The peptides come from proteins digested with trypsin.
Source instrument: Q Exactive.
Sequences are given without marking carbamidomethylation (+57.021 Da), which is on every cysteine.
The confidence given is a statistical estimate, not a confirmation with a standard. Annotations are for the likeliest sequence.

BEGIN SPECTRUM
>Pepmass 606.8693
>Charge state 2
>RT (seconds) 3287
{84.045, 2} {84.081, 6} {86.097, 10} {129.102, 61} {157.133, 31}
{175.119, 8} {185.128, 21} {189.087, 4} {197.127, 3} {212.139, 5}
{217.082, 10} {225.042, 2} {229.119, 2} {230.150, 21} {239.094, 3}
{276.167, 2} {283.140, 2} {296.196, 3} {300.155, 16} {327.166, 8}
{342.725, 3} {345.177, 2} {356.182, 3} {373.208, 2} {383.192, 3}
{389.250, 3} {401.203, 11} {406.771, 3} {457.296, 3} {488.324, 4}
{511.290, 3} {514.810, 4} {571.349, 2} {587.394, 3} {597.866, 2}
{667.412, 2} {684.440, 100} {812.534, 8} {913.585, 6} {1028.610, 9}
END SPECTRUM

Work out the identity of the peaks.
m/z 175.119: y1
m/z 276.167: y2
m/z 389.250: y3
m/z 488.324: y4
m/z 587.394: y5
m/z 684.440: y6
m/z 342.725: y6++
m/z 812.534: y7
m/z 406.771: y7++
m/z 913.585: y8
m/z 457.296: y8++
m/z 1028.610: y9
m/z 514.810: y9++
m/z 571.349: y10++
m/z 185.128: b2
m/z 300.155: b3
m/z 401.203: b4
m/z 667.412: y6-NH3
m/z 383.192: b4-H2O
m/z 511.290: b5-H2O
m/z 157.133: a2
m/z 373.208: a4
m/z 597.866: prec-H2O++
m/z 189.087: internal DT-CO
m/z 197.127: internal PV
m/z 212.139: internal TK-H2O
m/z 217.082: internal DT
m/z 229.119: internal LD
m/z 230.150: internal TK
m/z 296.196: internal PVV
m/z 327.166: internal DTK-H2O
m/z 345.177: internal DTK
m/z 84.081: imm(K-NH3)
m/z 86.097: imm(L/I)

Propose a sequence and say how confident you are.
ALDTKPVVITR (0.99)